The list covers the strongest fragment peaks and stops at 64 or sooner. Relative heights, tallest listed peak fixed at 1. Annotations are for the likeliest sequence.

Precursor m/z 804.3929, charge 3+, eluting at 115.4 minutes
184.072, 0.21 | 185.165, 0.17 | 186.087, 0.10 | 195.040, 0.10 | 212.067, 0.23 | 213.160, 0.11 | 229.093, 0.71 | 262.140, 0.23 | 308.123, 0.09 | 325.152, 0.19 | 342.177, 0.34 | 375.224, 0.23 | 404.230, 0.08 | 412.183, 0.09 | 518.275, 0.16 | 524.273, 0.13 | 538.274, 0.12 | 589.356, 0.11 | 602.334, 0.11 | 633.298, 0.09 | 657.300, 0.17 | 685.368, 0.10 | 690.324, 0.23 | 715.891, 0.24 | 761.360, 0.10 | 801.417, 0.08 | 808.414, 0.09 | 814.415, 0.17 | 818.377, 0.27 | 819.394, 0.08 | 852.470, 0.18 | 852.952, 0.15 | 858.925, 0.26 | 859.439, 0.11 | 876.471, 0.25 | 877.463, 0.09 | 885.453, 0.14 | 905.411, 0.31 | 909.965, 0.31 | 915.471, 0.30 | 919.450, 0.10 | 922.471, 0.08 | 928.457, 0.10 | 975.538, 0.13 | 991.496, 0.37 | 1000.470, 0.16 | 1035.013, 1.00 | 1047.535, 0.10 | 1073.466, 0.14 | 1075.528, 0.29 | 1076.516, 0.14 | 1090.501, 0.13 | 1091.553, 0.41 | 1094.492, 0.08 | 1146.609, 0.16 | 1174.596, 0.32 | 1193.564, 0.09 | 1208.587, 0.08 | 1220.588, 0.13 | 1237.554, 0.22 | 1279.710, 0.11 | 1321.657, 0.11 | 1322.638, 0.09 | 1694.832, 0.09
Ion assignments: 262.14: y2 +DK; 375.22: y3 +I; 589.36: y5 +TI; 876.47: y8 +GTE; 975.54: y9 +V; 715.89: y13^2; 909.97: y16^2 +DC(+57.02)I; 991.50: y17^2 +Y; 1035.01: y18^2 +S; 1091.55: y19^2 +L; 229.09: b2 +NN; 342.18: b3 +L; 859.44: y8-NH3; 212.07: b2-NH3; 325.15: b3-NH3; 412.18: b4-NH3
Suggested sequence: NNLSYDC(+57.02)IGRLEVGTETIIDK isolated at M+1
Match confidence: 90%
Modified residues: carbamidomethylation on C7
Molecular formula: C102H168N28O37S
Monoisotopic mass: 2409.1846 Da
Bond coverage: 10 of 20
From protein: Hydroxymethylglutaryl-CoA synthase, cytoplasmic (HMGCS1, Q01581)
Protein positions: 80-100
Measured neutral mass: 2410.157 Da (M+1 peak)
Stretches of unproven order: D6-I8, G9-E12, G14-E16, T17-I18, D20-K21

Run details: The sample material stems from Homo sapiens. The sample: run type: fraction series; material: cell lysate tryptic digest; method: 2D SCX-RP UHPLC-MS/MS, long gradients; fraction: SCX 50 mM salt step. enzyme=trypsin. Tandem mass spectra were obtained by HCD.